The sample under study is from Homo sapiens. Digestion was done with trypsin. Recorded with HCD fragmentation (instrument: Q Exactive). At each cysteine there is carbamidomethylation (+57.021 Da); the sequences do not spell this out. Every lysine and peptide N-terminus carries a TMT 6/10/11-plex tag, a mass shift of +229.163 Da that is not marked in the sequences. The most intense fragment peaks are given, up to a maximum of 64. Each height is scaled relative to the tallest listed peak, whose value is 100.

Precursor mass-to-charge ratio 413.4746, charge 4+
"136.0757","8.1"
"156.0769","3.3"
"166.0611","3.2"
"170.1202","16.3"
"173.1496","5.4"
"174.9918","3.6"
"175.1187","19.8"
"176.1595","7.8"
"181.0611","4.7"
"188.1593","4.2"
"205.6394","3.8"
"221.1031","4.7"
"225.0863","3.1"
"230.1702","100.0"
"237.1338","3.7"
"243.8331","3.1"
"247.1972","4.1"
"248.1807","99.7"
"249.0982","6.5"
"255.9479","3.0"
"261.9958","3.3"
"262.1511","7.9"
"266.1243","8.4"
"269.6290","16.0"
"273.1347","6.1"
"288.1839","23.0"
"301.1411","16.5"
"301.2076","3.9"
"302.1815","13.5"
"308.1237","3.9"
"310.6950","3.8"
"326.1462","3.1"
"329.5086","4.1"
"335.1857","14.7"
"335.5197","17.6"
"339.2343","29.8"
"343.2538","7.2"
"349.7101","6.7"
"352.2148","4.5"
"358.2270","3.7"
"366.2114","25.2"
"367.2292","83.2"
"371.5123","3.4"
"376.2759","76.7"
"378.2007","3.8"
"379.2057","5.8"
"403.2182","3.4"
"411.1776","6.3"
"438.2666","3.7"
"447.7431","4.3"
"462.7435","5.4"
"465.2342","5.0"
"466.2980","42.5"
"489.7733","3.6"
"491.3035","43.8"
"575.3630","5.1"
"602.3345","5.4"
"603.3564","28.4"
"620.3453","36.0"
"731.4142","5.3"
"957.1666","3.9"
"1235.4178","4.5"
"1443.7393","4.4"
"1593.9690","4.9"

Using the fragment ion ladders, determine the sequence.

Neutral mass 1649.869 Da (precursor m/z 413.4746, 4+).

Start at 19.018 (water plus a proton) and follow the y series from the C-terminus:
y1 376.2759: +357.2581 = K(+229.16)
y2 491.3035: +115.0276 = D
y3 620.3453: +129.0418 = E
From the end of the y ladder to the whole peptide (MH+): 1030.53 = an unresolved gap

b ladder, starting at 1.007 for a proton, read from the N-terminus:
b1 367.2292: +366.2219 = H with the terminal +229.16
b2 466.2980: +99.0688 = V
b3 603.3564: +137.0584 = H
b4 731.4142: +128.0578 = Q

From b 731.4142, y 620.3453 and the neutral mass: 300.12 = tentatively H + Y, or N + W, order unknown

From these steps alone: HVHQ{300.12}EDK.

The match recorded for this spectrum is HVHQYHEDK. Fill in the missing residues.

300.12: YH, 300.122 by calculation
Its calculated mass is 1649.868 Da, and the precursor gives 1649.869.

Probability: 99%
Annotation:
376.2759  y1
491.3035  y2
620.3453  y3
379.2057  y4^2
367.2292  b1
466.2980  b2
603.3564  b3
302.1815  b3^2
731.4142  b4
366.2114  b4^2
447.7431  b5^2
602.3345  y3-H2O
339.2343  a1
575.3630  a3
237.1338  int VH
266.1243  int HQ
136.0757  imm. Y
230.1702  whole tag